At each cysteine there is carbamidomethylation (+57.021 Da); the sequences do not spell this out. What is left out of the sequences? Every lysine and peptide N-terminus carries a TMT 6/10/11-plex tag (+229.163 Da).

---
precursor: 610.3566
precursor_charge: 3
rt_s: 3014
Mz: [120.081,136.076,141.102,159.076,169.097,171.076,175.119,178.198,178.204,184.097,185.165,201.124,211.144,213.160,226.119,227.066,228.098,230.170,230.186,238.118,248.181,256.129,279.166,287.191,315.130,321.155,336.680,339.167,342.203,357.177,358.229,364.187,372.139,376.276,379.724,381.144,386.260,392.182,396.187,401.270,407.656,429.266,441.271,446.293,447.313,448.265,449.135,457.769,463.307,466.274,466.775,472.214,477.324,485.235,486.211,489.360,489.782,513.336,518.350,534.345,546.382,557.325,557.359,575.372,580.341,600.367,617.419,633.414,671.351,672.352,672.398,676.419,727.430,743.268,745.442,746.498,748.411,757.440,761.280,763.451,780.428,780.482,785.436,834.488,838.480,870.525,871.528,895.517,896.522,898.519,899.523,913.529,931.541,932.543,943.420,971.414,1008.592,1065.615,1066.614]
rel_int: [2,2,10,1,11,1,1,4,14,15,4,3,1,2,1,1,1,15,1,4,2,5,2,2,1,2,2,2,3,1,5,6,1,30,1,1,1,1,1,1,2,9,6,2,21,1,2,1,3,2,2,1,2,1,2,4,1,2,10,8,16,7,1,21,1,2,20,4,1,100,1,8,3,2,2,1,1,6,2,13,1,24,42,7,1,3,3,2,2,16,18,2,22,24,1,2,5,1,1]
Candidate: GAAQN(+0.98)IIPASTGAAK
ID confidence: 99%
Mods: deamidation on N5
Elemental formula: C74[13C]8H139N19[15N]2O25
Error: +1.1 ppm
Explained intensity: 68%
Bonds covered: 14 of 14
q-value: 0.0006
Observed mass: 1828.048 Da
Identified fragments:
* 141.102 = int PA-CO
* 159.076 = int AS
* 169.097 = int PA
* 211.144 = int IP
* 230.170 = cleaved tag
* 238.118 = int PAS-H2O
* 256.129 = int PAS
* 287.191 = b1
* 315.130 = int AQN(+0.98)
* 342.203 = int N(+0.98)II
* 357.177 = int QN(+0.98)I
* 358.229 = b2
* 376.276 = y1
* 401.270 = a3
* 429.266 = b3
* 447.313 = y2
* 466.274 = y8(2+)
* 466.775 = y8(2+) 13C
* 485.235 = int PASTGA
* 518.350 = y3
* 557.325 = b4
* 557.359 = y4-H2O
* 575.372 = y4
* 672.352 = b5
* 676.419 = y5
* 745.442 = y6-H2O
* 757.440 = a6
* 763.451 = y6
* 785.436 = b6
* 834.488 = y7
* 870.525 = a7
* 871.528 = a7 13C
* 898.519 = b7
* 899.523 = b7 13C
* 913.529 = y8-H2O
* 931.541 = y8
* 932.543 = y8 13C
* 1066.614 = b9

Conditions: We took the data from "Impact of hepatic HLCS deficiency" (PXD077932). Sample origin: Mus musculus. The proteins had been digested by trypsin. Tandem mass spectra were obtained on Orbitrap Fusion Lumos by means of HCD fragmentation.